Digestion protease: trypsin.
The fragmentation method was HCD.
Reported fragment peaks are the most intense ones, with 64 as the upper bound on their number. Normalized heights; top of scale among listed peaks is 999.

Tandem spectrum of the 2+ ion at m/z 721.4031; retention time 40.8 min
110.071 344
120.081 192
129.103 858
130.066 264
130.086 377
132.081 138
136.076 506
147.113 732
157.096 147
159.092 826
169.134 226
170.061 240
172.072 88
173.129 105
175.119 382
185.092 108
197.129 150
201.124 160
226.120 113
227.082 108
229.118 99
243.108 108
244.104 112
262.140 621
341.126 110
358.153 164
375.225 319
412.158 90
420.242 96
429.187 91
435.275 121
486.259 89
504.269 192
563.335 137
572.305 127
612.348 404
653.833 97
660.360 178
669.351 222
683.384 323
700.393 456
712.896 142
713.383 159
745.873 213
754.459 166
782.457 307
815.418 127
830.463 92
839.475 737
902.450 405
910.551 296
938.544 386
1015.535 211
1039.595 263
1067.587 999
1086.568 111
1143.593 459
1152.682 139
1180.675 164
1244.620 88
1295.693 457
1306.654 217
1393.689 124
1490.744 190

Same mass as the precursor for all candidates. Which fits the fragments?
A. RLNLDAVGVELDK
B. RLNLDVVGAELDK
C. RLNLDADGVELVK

Option: A; peptide: RLNLDAVGVELDK. Matching the b and y ions to the spectrum gives 15 for A, 10 for B and 5 for C.

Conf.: high
Fragment matches: 129.103 = y1-H2O+, 130.086 = y1-NH3+, 147.113 = y1+, 262.140 = y2+, 375.225 = y3+, 420.242 = b8++, 486.259 = y4-H2O+, 504.269 = y4+, 612.348 = b5+, 660.360 = y6+, 683.384 = b6+, 712.896 = prec-NH3++, 754.459 = a7+, 782.457 = b7+, 830.463 = y8+, 839.475 = b8+, 910.551 = a9+, 938.544 = b9+, 1039.595 = a10+, 1067.587 = b10+, 1152.682 = a11+, 1180.675 = b11+, 1295.693 = b12+